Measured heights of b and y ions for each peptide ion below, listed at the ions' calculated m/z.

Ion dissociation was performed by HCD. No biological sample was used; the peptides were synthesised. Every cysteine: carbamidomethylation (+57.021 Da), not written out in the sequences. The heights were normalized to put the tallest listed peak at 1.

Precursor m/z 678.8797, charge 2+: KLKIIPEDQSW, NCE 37
205.097: 1.00 = y1
242.186: 0.36 = b2
292.129: 0.89 = y2
347.255: 0.02 = b6^2
370.281: 0.29 = b3
411.776: 0.03 = b7^2
420.188: 0.04 = y3
469.289: 0.09 = b8^2
483.365: 0.50 = b4
533.319: 0.03 = b9^2
535.215: 0.01 = y4
576.835: 0.03 = b10^2
596.449: 0.87 = b5
693.502: 0.03 = b6
761.310: 0.35 = y6
822.545: 0.08 = b7
874.394: 0.04 = y7
937.572: 0.17 = b8
1065.630: 0.09 = b9
1152.662: 0.06 = b10

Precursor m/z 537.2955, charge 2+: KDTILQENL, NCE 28
132.102: 0.53 = y1
244.129: 0.35 = b2
246.145: 0.46 = y2
345.177: 0.12 = b3
350.205: 0.18 = b6^2
375.187: 0.22 = y3
414.727: 0.19 = b7^2
458.261: 0.78 = b4
503.246: 0.27 = y4
571.345: 1.00 = b5
616.330: 0.20 = y5
699.404: 0.78 = b6
828.446: 0.82 = b7
942.489: 0.51 = b8

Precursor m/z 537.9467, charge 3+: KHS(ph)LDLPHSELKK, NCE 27
147.113: 0.78 = y1
266.161: 0.49 = b2
275.208: 0.09 = y2
331.139: 0.05 = b5^2
371.216: 0.22 = y6^2
387.681: 0.11 = b6^2
388.292: 0.14 = y3
419.743: 0.72 = y7^2
436.207: 0.12 = b7^2
476.285: 1.00 = y8^2
504.737: 0.22 = b8^2
517.334: 0.05 = y4
533.798: 0.08 = y9^2
590.340: 0.22 = y10^2
604.366: 0.52 = y5
612.774: 0.23 = b10^2
661.271: 0.49 = b5
669.316: 0.37 = b11^2
673.839: 0.29 = y11^2
733.364: 0.51 = b12^2
741.425: 0.32 = y6
742.369: 0.72 = y12^2
774.355: 0.34 = b6
838.478: 0.35 = y7
951.562: 0.06 = y8

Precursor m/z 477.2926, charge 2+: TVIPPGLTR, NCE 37
175.119: 0.08 = y1
201.123: 0.50 = b2
272.166: 0.21 = y5^2
276.167: 0.01 = y2
314.207: 0.01 = b3
320.692: 0.38 = y6^2
389.251: 0.01 = y3
446.272: 0.11 = y4
543.325: 0.65 = y5
640.378: 1.00 = y6
753.462: 0.24 = y7

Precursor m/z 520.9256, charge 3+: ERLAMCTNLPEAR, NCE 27
175.119: 0.04 = y1
236.629: 0.20 = y4^2
246.156: 0.12 = y2
293.171: 0.02 = y5^2
301.160: 0.02 = b5^2
375.199: 0.06 = y3
381.175: 0.03 = b6^2
431.699: 0.02 = b7^2
470.272: 0.12 = b4
472.251: 1.00 = y4
480.732: 0.01 = y8^2
488.721: 0.04 = b8^2
545.263: 0.15 = b9^2
585.336: 0.14 = y5
601.313: 0.18 = b5
699.378: 0.14 = y6
761.343: 0.09 = b6
800.426: 0.08 = y7
862.391: 0.05 = b7
960.457: 0.02 = y8
976.434: 0.24 = b8
1089.518: 0.05 = b9

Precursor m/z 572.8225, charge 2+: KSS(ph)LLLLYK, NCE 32
147.113: 0.71 = y1
216.134: 0.15 = b2
310.176: 1.00 = y2
383.133: 0.03 = b3
423.260: 0.37 = y3
496.217: 0.01 = b4
536.344: 0.24 = y4
609.301: 0.12 = b5
649.428: 0.18 = y5
722.385: 0.28 = b6
762.512: 0.29 = y6
835.469: 0.23 = b7
929.511: 0.09 = y7
998.532: 0.05 = b8
1016.543: 0.07 = y8

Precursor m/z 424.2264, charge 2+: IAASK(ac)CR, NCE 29
175.119: 0.04 = y1
185.128: 0.35 = b2
256.166: 0.03 = b3
296.647: 0.04 = y4^2
332.166: 0.06 = y5^2
335.150: 0.06 = y2
367.684: 0.02 = y6^2
505.255: 0.09 = y3
592.287: 0.32 = y4
663.324: 1.00 = y5
734.361: 0.70 = y6

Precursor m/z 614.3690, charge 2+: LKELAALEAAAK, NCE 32
147.113: 0.11 = y1
218.150: 0.12 = y2
242.186: 0.49 = b2
289.187: 0.11 = y3
360.224: 0.23 = y4
371.229: 0.46 = b3
484.313: 0.09 = b4
489.267: 0.16 = y5
555.350: 0.07 = b5
557.827: 0.56 = y11^2
602.351: 0.20 = y6
626.387: 0.06 = b6
673.388: 0.37 = y7
739.471: 0.02 = b7
744.425: 0.57 = y8
857.509: 0.48 = y9
868.514: 0.02 = b8
939.551: 0.02 = b9
986.552: 1.00 = y10
1010.588: 0.02 = b10
1081.625: 0.01 = b11
1114.647: 0.03 = y11

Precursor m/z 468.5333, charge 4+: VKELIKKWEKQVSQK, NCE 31
147.113: 0.30 = y1
228.171: 0.18 = b2
275.171: 0.06 = y2
295.169: 0.06 = y5^2
357.213: 0.09 = b3
359.216: 0.09 = y6^2
362.203: 0.39 = y3
387.552: 0.06 = y9^3
420.289: 0.03 = b7^2
428.268: 0.15 = b10^3
430.251: 0.09 = y10^3
461.272: 0.42 = y4
467.945: 0.09 = y11^3
470.297: 0.09 = b4
470.954: 0.15 = b11^3
503.977: 0.06 = b12^3
505.640: 0.15 = y12^3
516.777: 0.21 = y8^2
548.654: 0.67 = y13^3
577.850: 0.06 = b9^2
580.825: 0.24 = y9^2
589.330: 0.15 = y5
591.352: 1.00 = y14^3
641.898: 0.12 = b10^2
644.872: 0.18 = y10^2
701.414: 0.12 = y11^2
705.927: 0.03 = b11^2
717.425: 0.06 = y6
757.956: 0.09 = y12^2
822.478: 0.12 = y13^2
1032.547: 0.03 = y8

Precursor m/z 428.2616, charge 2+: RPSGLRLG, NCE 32
189.123: 0.15 = y2
254.161: 0.08 = b2
334.204: 0.42 = b6^2
350.211: 0.26 = y7^2
390.746: 0.04 = b7^2
398.215: 0.15 = b4
511.299: 0.28 = b5
515.330: 0.11 = y5
602.362: 0.25 = y6
699.415: 1.00 = y7

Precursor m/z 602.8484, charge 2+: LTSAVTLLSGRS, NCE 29
215.139: 0.31 = b2
302.171: 0.03 = b3
319.172: 0.16 = y3
373.208: 0.14 = b4
406.204: 0.34 = y4
416.748: 0.01 = y8^2
472.277: 0.09 = b5
519.289: 0.47 = y5
573.324: 0.04 = b6
632.373: 0.27 = y6
686.408: 0.03 = b7
733.420: 1.00 = y7
832.489: 0.36 = y8
886.524: 0.02 = b9
903.526: 0.16 = y9
990.558: 0.59 = y10
1091.605: 0.09 = y11

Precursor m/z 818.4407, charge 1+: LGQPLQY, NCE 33
171.113: 0.09 = b2
182.081: 0.07 = y1
299.171: 0.43 = b3
310.140: 0.62 = y2
396.224: 0.22 = b4
423.224: 0.11 = y3
509.308: 0.22 = b5
520.277: 1.00 = y4
637.367: 0.12 = b6